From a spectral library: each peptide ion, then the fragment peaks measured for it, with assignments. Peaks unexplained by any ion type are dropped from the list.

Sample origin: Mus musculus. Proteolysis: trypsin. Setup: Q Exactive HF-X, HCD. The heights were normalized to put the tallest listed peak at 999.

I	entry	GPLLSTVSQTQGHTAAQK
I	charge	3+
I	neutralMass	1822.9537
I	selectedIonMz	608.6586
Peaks
127.087=486 (a2)
129.102=342 (y1-H2O)
147.113=207 (y1)
155.081=999 (b2)
240.170=214 (a3)
258.145=174 (y2-NH3)
268.165=607 (b3)
346.213=135 (y3)
353.255=207 (a4)
381.248=89 (b4)
417.246=76 (y4)
578.786=173 (y11++)
712.375=196 (y7)
722.361=274 (y14++)
778.901=138 (y15++)
823.399=61 (y8-NH3)
840.425=92 (y8)
941.480=209 (y9)
1069.523=64 (y10)
1138.559=34 (y11-H2O)
1139.545=51 (y11-NH3)
1156.571=246 (y11)
1255.630=34 (y12)
How sure: almost certain, 99%